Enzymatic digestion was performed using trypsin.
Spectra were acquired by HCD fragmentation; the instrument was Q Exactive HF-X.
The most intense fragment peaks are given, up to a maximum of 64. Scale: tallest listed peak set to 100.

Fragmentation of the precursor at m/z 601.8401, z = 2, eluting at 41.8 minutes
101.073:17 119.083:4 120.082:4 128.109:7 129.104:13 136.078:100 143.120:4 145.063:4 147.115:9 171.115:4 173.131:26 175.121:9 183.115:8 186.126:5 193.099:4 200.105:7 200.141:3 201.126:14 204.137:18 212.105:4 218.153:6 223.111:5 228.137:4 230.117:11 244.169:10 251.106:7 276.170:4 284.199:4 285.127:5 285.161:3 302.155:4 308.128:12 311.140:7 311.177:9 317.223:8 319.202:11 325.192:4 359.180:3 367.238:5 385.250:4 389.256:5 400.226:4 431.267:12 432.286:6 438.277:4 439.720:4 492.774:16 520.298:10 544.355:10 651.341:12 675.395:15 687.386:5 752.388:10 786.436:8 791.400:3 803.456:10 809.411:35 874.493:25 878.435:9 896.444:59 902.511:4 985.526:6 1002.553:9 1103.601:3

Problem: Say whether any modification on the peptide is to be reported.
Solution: No.

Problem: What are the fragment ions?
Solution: y1 (147.115), y2 (204.137), y3 (317.223), y4 (431.267), y5 (544.355), y6 (675.395), y7 (803.456), y8 (874.493), y9 (1002.553), y10 (1103.601), b2 (201.126), b4 (400.226), y1-H2O (129.104), y2-H2O (186.126), y7-NH3 (786.436), y9-NH3 (985.526), b2-H2O (183.115), b3-H2O (311.177), a2 (173.131), internal NIG (285.161), internal MLN (359.180), immonium Q (101.073)

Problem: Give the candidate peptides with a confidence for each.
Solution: VTQAQMLNIGK
Assignment confidence: 99%
Looks chimeric with: SGYSGTMMLTR, 2+, precursor 602.29. Ions: b2 (145.063), y1 (175.121), y2 (276.170), b3 (308.128), y3 (389.256), y4 (520.298), y5 (651.341), y6 (752.388), y7 (809.411), y8 (896.444)